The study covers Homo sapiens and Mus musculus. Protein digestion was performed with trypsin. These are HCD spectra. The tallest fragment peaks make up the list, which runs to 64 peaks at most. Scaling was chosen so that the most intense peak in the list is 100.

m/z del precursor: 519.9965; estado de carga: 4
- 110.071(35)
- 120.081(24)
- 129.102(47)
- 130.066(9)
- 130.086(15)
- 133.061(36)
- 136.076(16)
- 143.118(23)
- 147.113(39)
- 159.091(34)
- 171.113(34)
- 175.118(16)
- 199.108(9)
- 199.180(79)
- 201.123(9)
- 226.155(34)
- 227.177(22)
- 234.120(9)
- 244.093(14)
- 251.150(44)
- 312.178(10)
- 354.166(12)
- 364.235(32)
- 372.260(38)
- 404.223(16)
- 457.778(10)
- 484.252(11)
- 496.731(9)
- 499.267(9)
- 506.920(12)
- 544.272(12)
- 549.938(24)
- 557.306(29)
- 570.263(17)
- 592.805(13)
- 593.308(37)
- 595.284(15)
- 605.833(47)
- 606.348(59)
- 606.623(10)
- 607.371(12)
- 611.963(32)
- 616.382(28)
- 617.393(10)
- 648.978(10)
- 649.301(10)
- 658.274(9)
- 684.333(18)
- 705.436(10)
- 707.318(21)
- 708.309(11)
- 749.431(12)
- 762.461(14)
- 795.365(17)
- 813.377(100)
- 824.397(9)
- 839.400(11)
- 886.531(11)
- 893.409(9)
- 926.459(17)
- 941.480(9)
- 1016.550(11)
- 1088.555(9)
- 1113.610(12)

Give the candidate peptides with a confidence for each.
DQWEERIQVWHEEHR
How sure: high, 99%

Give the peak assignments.
110.071 is immonium H, 159.091 is immonium W, 611.963 is y13+++, 549.938 is y12+++, 707.318 is y5, 570.263 is y4, 175.118 is y1, 244.093 is b2, 354.166 is y5++, 506.920 is y11+++, 312.178 is y2, 824.397 is y12++, 496.731 is y7++, 893.409 is y6
Looks chimeric with: LHIIEVGTPPTGNQPFPKK, charge 4, m/z 519.04; its peaks: 147.113 is y1, 251.150 is b2, 364.235 is b3, 372.260 is y3, 616.382 is y5, 1016.550 is y9, 1113.610 is y10